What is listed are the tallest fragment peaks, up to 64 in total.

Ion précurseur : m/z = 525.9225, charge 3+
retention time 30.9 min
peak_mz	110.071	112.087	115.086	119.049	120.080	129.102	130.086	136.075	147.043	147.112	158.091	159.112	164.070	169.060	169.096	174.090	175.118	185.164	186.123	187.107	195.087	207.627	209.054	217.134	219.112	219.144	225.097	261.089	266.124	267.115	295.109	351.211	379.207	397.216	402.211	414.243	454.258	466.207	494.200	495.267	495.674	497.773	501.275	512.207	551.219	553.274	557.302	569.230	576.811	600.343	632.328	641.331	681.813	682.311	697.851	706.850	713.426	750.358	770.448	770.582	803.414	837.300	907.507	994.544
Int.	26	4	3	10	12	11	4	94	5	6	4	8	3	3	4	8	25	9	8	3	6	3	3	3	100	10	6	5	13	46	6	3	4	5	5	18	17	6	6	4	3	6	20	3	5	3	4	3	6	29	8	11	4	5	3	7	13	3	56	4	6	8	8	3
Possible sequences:
1. YMEGTSHGIVSPAAR (confidence 0.99)
PTMs: none
Chemical formula: C67H106N20O22S
Monoisotopic mass: 1574.7511 Da
Matched intensity: 61%
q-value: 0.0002
From protein: Glycosyl transferase family 2 (NITMOv2_3513, A0A0K2GG31)
Precursor neutral mass: 1574.746 Da
Ion assignments: immonium H 110.071, immonium R-NH3 112.087, immonium Y 136.075, y1-NH3 158.091, internal VS-CO 159.112, internal PA 169.096, y1 175.118, internal VS 187.107, internal HG 195.087, y4++ 207.627, internal SH 225.097, internal ME 261.089, a2 267.115, b2 295.109, y4-NH3 397.216, y4 414.243, y9++ 454.258, y10++ 497.773, y5 501.275, y12++ 576.811, y6 600.343, y13-H2O++ 632.328, y13++ 641.331, y14-H2O++ 697.851, y14++ 706.850, y7 713.426, y8 770.448, y9 907.507, y10 994.544

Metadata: Derived from Nitrospira moscoviensis. Experimental condition: run type: fraction series; strain: M-1; genome: NZ_CP011801.1; material: cells; medium: NOB mineral salts medium with nitrite; setting: membrane bioreactor, steady state; extract: soluble protein fraction, high pH reversed-phase fractionated; fraction: high pH fraction 3. The peptides result from digestion with trypsin. What were the spectra measured on? Q Exactive.